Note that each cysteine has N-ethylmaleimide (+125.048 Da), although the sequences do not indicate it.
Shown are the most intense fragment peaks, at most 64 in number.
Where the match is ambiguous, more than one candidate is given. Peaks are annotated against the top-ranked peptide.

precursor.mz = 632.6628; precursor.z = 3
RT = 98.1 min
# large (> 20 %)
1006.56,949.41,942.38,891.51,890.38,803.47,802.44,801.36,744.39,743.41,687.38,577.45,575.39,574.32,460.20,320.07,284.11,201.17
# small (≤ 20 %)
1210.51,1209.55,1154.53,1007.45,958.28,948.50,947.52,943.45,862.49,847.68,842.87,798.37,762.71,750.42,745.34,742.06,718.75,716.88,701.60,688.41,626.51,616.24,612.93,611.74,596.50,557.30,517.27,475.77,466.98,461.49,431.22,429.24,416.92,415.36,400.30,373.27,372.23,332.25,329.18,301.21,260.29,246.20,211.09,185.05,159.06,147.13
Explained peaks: 574.32 y6+, 743.41 b6+, 802.44 y8+, 687.38 y7+, 460.20 b4+ or y4+, 803.47 y8+ 13C, 1006.56 y10+, 744.39 b6+ 13C, 890.38 b7+, 577.45 y11++, 575.39 y6+ 13C, 949.41 y9+, 517.27 y5+, 147.13 y1+, 159.06 imm. W, 246.20 y2+, 947.52 b8+, 557.30 b5+, 372.23 b6++, 1007.45 y10+ 13C, 718.75 b13++ or y13++, 1209.55 b10+, 688.41 y7+ 13C, 1210.51 b10+ 13C
Peptide: KPSFPWFGM[+15.9949]DIGGTLVK, probability 99%
Modified residues: oxidation on M9
Elemental formula: C90H134N20O23S
Mass error: +0.8 ppm
Share of listed intensity explained: 53%
Bonds covered: 10 of 16
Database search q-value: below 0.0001
Residues the ladder does not order: K1-P5, G13-L15

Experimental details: Organisms in this study: Homo sapiens and Mus musculus. The protease here was trypsin. MS/MS on Orbitrap Fusion Lumos, fragmentation by HCD. The fragment scans are low resolution (about ±0.5 m/z).